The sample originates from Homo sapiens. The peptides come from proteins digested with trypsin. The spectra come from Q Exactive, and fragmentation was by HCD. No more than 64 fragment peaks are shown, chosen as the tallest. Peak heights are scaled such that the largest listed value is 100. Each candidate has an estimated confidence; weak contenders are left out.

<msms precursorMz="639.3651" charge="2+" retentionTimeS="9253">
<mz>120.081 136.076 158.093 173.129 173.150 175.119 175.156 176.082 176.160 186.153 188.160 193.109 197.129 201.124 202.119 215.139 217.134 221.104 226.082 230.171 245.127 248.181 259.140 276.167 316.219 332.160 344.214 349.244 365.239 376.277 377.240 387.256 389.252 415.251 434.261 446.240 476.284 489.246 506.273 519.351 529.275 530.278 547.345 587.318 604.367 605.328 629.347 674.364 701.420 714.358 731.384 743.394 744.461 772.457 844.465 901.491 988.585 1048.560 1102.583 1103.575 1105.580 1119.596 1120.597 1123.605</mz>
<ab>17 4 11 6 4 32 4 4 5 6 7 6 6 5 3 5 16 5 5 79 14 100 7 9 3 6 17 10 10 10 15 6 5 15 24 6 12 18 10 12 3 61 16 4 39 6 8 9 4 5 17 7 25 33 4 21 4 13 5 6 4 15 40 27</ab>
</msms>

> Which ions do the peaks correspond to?
120.08 -> immonium F; 158.09 -> y1-NH3; 175.12 -> y1; 230.17 -> cleaved tag; 245.13 -> y2-NH3; 332.16 -> int(PFS); 349.24 -> a1; 377.24 -> b1; 434.26 -> b2; 489.25 -> y4-NH3; 506.27 -> y4; 519.35 -> a3; 547.35 -> b3; 604.37 -> b4; 674.36 -> y6; 701.42 -> b5; 714.36 -> y7-NH3; 731.38 -> y7; 744.46 -> a6; 772.46 -> b6; 844.47 -> y8; 901.49 -> y9

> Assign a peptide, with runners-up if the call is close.
  [+229.1629]-FGLGPAPFSR, confident